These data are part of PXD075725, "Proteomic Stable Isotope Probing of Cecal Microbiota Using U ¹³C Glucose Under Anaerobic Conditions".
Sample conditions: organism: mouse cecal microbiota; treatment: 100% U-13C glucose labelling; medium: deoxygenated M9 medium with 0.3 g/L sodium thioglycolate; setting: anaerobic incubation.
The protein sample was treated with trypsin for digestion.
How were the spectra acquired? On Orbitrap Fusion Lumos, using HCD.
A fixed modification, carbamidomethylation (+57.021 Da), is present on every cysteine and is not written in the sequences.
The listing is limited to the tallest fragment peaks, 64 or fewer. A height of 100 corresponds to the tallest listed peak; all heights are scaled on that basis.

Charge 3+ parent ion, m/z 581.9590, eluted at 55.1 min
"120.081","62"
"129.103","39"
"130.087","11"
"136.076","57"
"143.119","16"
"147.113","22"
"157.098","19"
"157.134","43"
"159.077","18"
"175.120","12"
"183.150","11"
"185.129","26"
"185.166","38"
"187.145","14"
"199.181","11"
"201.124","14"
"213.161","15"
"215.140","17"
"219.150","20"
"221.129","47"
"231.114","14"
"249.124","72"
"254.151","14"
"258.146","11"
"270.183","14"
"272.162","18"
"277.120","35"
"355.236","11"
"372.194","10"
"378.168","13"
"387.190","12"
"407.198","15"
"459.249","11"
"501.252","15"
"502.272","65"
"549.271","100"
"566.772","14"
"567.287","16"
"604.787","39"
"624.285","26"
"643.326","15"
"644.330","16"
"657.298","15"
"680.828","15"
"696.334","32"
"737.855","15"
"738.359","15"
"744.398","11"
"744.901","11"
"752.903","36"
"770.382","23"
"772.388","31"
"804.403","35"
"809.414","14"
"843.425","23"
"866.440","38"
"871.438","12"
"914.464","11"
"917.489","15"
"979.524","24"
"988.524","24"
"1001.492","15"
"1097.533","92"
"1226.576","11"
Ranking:
1) VGLTFEPEDIHVMEK	0.99
Mods: none; Theoretical neutral mass: 1742.8549 Da; Precursor error: +0.1 ppm; Share of listed intensity explained: 35%; Backbone bonds with an ion: 9 of 14; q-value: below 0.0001
Labelled peaks:
"120.081","62" Imm-F
"129.103","39" a2
"130.087","11" y1-NH3
"136.076","57" unassigned
"143.119","16" unassigned
"147.113","22" y1
"157.098","19" b2
"157.134","43" unassigned
"159.077","18" unassigned
"175.120","12" unassigned
"183.150","11" unassigned
"185.129","26" unassigned
"185.166","38" unassigned
"187.145","14" unassigned
"199.181","11" unassigned
"201.124","14" unassigned
"213.161","15" unassigned
"215.140","17" unassigned
"219.150","20" unassigned
"221.129","47" unassigned
"231.114","14" unassigned
"249.124","72" unassigned
"254.151","14" int(GLT-H2O)
"258.146","11" y2-H2O
"270.183","14" b3
"272.162","18" int(GLT)
"277.120","35" unassigned
"355.236","11" unassigned
"372.194","10" unassigned
"378.168","13" int(TFE)
"387.190","12" unassigned
"407.198","15" y3
"459.249","11" unassigned
"501.252","15" unassigned
"502.272","65" unassigned
"549.271","100" y9++
"566.772","14" unassigned
"567.287","16" unassigned
"604.787","39" y10-H2O++
"624.285","26" unassigned
"643.326","15" y5
"644.330","16" unassigned
"657.298","15" unassigned
"680.828","15" unassigned
"696.334","32" unassigned
"737.855","15" y12++
"738.359","15" y12++ iso1
"744.398","11" b7
"744.901","11" unassigned
"752.903","36" unassigned
"770.382","23" unassigned
"772.388","31" unassigned
"804.403","35" unassigned
"809.414","14" unassigned
"843.425","23" unassigned
"866.440","38" unassigned
"871.438","12" y7
"914.464","11" unassigned
"917.489","15" unassigned
"979.524","24" unassigned
"988.524","24" unassigned
"1001.492","15" unassigned
"1097.533","92" y9
"1226.576","11" y10
Further peaks fit a co-eluting peptide: TGVDSLAIAIGTSHGAFK [z=3] - b2 159.077, b7 644.330, y8 804.403, y9 917.489, y10 988.524